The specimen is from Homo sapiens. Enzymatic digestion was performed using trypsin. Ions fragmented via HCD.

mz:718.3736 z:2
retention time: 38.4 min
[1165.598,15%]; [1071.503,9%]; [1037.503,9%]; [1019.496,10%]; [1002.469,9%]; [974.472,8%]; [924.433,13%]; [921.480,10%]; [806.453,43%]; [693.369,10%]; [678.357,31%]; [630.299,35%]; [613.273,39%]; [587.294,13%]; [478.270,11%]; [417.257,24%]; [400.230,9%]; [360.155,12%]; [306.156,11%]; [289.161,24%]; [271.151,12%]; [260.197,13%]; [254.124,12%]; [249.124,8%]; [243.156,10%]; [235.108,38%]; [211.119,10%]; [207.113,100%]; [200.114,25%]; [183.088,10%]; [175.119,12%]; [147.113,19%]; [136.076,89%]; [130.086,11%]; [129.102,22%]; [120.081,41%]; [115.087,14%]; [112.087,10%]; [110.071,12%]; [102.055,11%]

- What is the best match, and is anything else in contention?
  [+43.0058]-RAPFDLFENRK
Confidence in the match: secure, 99%

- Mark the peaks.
  - 102.055: E immonium
- 112.087: R-NH3 immonium
- 120.081: F immonium
- 129.102: y1-H2O
- 130.086: y1-NH3
- 147.113: y1
- 200.114: b1
- 243.156: a2
- 254.124: b2-NH3
- 271.151: b2
- 360.155: PFD internal
- 400.230: y3-NH3
- 417.257: y3
- 613.273: b5-NH3
- 630.299: b5
- 693.369: y5
- 806.453: y6
- 921.480: y7
- 1002.469: b8-NH3
- 1019.496: b8
- 1165.598: y9

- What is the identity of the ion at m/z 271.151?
  For m/z 271.151, the assignment is b2: the first 2 residues (RA), charge 1+.

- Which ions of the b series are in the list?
  b1, b2, b5 and b8.

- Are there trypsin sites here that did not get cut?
  missed=2; after R1 and R10.